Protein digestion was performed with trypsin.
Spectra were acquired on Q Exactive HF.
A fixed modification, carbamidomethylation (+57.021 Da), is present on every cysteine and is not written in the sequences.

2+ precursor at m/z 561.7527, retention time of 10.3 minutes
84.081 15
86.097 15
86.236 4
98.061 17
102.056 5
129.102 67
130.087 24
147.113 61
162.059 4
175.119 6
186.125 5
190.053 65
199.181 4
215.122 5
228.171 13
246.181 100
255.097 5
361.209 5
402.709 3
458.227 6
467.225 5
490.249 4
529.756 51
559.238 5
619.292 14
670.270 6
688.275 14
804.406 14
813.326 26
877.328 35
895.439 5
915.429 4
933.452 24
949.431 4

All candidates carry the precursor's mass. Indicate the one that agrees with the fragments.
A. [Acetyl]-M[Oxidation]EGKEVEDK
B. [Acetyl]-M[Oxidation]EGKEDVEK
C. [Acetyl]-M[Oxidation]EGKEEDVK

It's C: [Acetyl]-M[Oxidation]EGKEEDVK. Number of matched b and y ions: 8 for A, 8 for B and 11 for C.

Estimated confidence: 99%
Peaks accounted for:
246.181	y2
129.102	y1-H2O
190.053	b1
147.113	y1
529.756	parent-CH4SO²⁺
877.328	b7
813.326	b7-CH4SO
933.452	y8
130.087	y1-NH3
84.081	immonium K-NH3
619.292	y5
804.406	y7
228.171	y2-H2O
458.227	y8-H2O²⁺
361.209	y3
467.225	y8²⁺
102.056	immonium E
255.097	b2-CH4SO
186.125	internal-GK
490.249	y4
162.059	a1
402.709	y7²⁺